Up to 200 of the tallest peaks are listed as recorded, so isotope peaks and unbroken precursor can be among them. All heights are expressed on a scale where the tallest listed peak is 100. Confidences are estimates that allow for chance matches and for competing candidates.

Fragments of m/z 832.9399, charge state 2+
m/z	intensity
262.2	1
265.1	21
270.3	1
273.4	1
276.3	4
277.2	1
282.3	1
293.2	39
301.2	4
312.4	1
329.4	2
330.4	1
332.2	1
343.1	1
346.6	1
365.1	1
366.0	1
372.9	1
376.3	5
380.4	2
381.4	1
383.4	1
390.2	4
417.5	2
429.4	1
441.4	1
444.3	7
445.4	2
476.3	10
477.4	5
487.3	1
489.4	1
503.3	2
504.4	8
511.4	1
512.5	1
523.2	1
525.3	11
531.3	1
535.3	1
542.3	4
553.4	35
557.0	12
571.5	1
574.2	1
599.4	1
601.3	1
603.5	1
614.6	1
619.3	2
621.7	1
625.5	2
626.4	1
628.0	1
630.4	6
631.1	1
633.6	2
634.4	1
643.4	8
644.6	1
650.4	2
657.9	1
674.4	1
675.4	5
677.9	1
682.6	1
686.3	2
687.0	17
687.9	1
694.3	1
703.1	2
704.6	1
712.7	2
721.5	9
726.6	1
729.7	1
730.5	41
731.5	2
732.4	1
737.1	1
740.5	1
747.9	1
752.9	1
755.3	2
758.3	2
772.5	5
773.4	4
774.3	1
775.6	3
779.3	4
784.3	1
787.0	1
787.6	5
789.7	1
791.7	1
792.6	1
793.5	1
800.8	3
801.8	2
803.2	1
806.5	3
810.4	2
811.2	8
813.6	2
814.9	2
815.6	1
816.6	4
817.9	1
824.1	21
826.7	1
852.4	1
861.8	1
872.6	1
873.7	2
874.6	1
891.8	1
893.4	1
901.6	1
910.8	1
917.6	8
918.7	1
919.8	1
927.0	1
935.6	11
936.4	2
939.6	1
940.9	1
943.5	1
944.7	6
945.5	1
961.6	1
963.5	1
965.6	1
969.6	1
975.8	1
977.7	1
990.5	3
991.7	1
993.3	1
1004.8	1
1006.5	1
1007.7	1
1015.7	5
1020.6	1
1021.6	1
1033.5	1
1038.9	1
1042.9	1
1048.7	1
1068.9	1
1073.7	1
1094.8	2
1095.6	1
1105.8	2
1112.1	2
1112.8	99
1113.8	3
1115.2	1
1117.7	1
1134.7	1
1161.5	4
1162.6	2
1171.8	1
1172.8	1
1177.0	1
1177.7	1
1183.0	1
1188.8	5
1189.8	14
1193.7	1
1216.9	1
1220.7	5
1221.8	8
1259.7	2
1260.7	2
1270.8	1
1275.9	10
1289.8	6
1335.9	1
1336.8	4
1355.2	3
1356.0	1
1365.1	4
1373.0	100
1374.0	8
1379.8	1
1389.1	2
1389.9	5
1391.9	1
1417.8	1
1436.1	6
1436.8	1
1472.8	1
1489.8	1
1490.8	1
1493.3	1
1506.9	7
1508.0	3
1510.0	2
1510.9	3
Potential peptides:
- [Acetyl]-SYPYPALTPEQK[TMT6plex]	0.99
Mods: acetylation on the N-terminus and a TMT 6/10/11-plex tag on K12 | Formula: C75[13C]4H118N15[15N]O23 | Intensity explained: 62% | Bonds covered: 9 of 11 | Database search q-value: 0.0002 | Protein: Fructose-bisphosphate aldolase (Aldoart2, A6ZI47) | Taxon: Mus musculus
Peaks accounted for: y(10) 1373.0, y(8) 1112.8, y(4) 730.5, b(2) 293.2, b(4) 553.4, a(2) 265.1, parent-H2O(2+) 824.1, y(10)(2+) 687.0, y(8)(2+) 557.0, b(8) 935.6, a(4) 525.3, y(9) 1275.9, b(6) 721.5, y(2) 504.4, b(8)-H2O 917.6, y(10)+i 1374.0, y(6) 944.7, b(11) 1289.8, y(1) 376.3, y(7) 1015.7, b(3) 390.2, b(7)-H2O 816.6, y(8)+i 1113.8, a(7) 806.5, y(4)+i 731.5, y(3) 633.6, b(5) 650.4, y(5)-H2O 813.6, b(8)+i 936.4, y(3)+i 634.4, b(8)-H2O+i 918.7

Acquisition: Species sampled: Mus musculus. Sample details: strain: Diversity Outbred; material: heart; mixed in run: 10 mice of ages 6, 12 and 18 months, both sexes. The sample was digested using trypsin. How were the spectra acquired? On Orbitrap Fusion, using CID. The fragment scans are low resolution (about ±0.5 m/z).